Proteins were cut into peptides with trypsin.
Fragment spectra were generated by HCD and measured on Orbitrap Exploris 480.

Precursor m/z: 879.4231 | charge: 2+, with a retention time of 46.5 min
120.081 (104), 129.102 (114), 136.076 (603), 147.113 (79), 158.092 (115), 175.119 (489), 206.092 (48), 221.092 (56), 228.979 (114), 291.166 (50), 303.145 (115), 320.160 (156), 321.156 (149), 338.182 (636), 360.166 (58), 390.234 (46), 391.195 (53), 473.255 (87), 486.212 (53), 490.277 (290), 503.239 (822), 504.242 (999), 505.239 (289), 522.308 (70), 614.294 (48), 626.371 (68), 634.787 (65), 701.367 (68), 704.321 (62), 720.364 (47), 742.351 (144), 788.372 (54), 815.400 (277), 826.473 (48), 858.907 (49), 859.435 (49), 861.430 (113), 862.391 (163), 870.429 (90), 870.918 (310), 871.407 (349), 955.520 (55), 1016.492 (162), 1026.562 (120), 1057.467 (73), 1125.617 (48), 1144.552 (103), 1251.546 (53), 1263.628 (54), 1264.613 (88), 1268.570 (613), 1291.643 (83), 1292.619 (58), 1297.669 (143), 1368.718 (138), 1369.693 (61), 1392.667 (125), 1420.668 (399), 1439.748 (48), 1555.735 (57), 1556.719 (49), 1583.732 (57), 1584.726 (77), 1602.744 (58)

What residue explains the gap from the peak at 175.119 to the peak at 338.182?
The gap amounts to 163.063; the matching residue is tyrosine (Y) at residue mass 163.063.

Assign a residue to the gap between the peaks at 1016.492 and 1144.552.
Gap 128.060: glutamine (Q), residue mass 128.059.

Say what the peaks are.
y1 +R = 175.119, y2 +Y = 338.182, y4 +FE = 614.294, y5 +Q = 742.351, y7 +WE = 1057.467, y9 +PN = 1268.570, y9 2+ = 634.787, b4 = 490.277, b6 +PN = 701.367, b8 +WE = 1016.492, b9 +Q = 1144.552, b11 +FE = 1420.668, b12 +Y = 1583.732, y1-NH3 = 158.092, y2-NH3 = 321.156, y9-NH3 = 1251.546, y10-NH3 2+ = 704.321, b4-NH3 = 473.255, a11 = 1392.667, a12 = 1555.735, p-NH3 2+ = 870.918, internal GY = 221.092, Imm-F = 120.081, Imm-Y = 136.076, b12 13C = 1584.726

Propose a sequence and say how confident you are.
LGYRPNWEQFEYR
Confidence: confident, 99%